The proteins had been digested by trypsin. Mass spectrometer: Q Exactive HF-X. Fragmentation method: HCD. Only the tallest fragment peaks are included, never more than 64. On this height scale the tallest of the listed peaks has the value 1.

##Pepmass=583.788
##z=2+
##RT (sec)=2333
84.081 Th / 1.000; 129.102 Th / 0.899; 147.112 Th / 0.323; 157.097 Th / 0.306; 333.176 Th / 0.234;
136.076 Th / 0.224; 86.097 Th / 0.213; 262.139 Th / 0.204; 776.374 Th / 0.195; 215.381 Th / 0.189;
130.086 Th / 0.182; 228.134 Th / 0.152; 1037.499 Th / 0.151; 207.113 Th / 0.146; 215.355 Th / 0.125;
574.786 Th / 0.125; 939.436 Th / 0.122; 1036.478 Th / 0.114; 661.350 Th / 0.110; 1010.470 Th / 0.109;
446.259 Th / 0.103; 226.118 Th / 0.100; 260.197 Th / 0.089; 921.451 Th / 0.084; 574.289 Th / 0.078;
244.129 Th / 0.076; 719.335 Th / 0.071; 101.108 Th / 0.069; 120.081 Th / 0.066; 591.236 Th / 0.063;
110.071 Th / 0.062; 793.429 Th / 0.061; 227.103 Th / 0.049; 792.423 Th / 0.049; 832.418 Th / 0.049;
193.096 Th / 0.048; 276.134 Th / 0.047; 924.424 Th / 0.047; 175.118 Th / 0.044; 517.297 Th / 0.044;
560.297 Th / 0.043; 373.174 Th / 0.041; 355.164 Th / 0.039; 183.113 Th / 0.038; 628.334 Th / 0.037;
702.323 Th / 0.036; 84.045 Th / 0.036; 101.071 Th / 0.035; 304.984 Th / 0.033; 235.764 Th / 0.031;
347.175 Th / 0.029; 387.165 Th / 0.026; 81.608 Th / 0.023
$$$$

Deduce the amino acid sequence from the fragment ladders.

Neutral mass 1165.561 Da (precursor m/z 583.788, 2+).

y series, read from the C-terminus, starting from water plus a proton (19.018):
y1 147.112: +128.094 = K
y2 260.197: +113.085 = L/I
y? 446.259: +186.062 = maybe W, or A + D, or E + G; order not shown
y? 560.297: +114.038 = tentatively N, or G + G
y? 661.350: +101.053 = T
y? 776.374: +115.024 = D
y? 939.436: +163.062 = Y
y? 1010.470: +71.034 = A
Beyond the last y ion, up to the whole peptide (MH+): 156.10 = maybe R, or G + V; order not shown

The b series goes from the N-terminus, and its starting value is a proton (1.007):
b? 157.097: +156.090 = maybe R, or G + V; order not shown
b? 228.134: +71.037 = A

So far the sequence reads [156.090]AYDT[114.038][186.062]LK, with masses in place of the unread parts. Leu and Ile weigh the same, so both are written L.

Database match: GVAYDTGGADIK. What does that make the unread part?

156.090 = GV (calculated 156.090)
114.038 = GG (calculated 114.043)
186.062 = AD (calculated 186.064)
Whole peptide: calculated 1165.562 Da, measured 1165.561.

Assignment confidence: confident, 99%
What each peak is: 84.081 [Imm-K-NH3]; 86.097 [Imm-L/I]; 101.108 [Imm-K]; 129.102 [a2]; 130.086 [y1-NH3]; 136.076 [Imm-Y]; 147.112 [y1]; 157.097 [b2]; 228.134 [b3]; 260.197 [y2]; 446.259 [y4]; 560.297 [y6]; 574.786 [p-H2O++]; 661.350 [y7]; 776.374 [y8]; 939.436 [y9]; 1010.470 [y10]
Likely interfering peptide: KDEFQAIADK [z=2] - 244.129 [b2]; 262.139 [y2]; 333.176 [y3]; 517.297 [y5]; 719.335 [b6]; 792.423 [y7]; 832.418 [b7]